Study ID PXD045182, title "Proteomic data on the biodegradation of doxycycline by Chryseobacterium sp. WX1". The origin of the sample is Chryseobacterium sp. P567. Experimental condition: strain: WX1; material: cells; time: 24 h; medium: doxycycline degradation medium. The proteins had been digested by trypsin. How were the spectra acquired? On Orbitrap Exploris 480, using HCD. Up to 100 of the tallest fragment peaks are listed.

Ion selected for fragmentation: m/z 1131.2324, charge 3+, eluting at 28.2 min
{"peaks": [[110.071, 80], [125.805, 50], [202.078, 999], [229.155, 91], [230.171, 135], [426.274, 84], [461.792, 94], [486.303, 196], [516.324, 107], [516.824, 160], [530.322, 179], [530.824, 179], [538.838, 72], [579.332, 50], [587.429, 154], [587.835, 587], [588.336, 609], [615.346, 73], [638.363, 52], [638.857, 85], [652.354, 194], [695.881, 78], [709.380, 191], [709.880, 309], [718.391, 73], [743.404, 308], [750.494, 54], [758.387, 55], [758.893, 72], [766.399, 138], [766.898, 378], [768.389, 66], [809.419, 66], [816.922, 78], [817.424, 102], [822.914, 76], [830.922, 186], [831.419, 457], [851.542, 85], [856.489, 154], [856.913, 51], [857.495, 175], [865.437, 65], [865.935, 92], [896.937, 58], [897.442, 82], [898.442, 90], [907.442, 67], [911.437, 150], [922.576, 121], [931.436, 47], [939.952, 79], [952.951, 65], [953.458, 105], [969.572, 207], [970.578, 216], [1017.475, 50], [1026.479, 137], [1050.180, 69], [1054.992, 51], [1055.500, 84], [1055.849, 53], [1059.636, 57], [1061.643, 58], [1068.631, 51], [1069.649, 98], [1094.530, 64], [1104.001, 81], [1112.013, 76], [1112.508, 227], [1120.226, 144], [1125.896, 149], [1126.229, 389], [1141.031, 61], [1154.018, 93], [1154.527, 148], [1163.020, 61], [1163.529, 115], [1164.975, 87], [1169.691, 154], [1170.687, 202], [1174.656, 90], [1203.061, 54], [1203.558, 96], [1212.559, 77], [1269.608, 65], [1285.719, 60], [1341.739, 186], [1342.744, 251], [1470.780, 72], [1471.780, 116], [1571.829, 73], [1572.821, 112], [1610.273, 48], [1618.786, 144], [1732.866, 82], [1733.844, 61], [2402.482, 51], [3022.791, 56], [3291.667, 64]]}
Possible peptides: {"(tmt)-K(tmt)YTAHDENNEC(cam)TEGDTVLIQETRPL": "99%"}
Protein match: Small ribosomal subunit protein uS17 (rpsQ, A0A1Z3W7D3)
Protein positions: 44-68
Termini: one end was not made by the enzyme
Stretches of unproven order: G14-D15, T16-V17, T22-R23, P24-L25
Annotation:
- imm. H, 110.071
- y(2), 229.155
- whole tag, 230.171
- b(3)^2, 426.274
- b(4)^2, 461.792
- y(4), 486.303
- b(5)^2, 530.322
- b(5)^2 M+1, 530.824
- b(1), 587.429
- b(6)^2, 587.835
- b(6)^2 M+1, 588.336
- y(5), 615.346
- b(7)^2, 652.354
- b(8)^2, 709.380
- b(8)^2 M+1, 709.880
- y(6), 743.404
- b(2), 750.494
- b(9)^2, 766.399
- b(10)^2, 830.922
- b(3), 851.542
- y(7), 856.489
- b(4), 922.576
- b(12)-NH3^2, 952.951
- b(12)-NH3^2 M+1, 953.458
- y(8), 969.572
- y(8) M+1, 970.578
- b(13)-NH3^2, 1017.475
- b(5), 1059.636
- b(15)^2, 1112.013
- b(16)-NH3^2, 1154.018
- b(16)-NH3^2 M+1, 1154.527
- y(10), 1169.691
- y(10) M+1, 1170.687
- b(6), 1174.656
- b(17)-H2O^2, 1203.061
- b(17)-NH3^2, 1203.558
- y(12), 1341.739
- y(12) M+1, 1342.744
- y(13), 1470.780
- y(13) M+1, 1471.780
- y(14), 1571.829
- y(14) M+1, 1572.821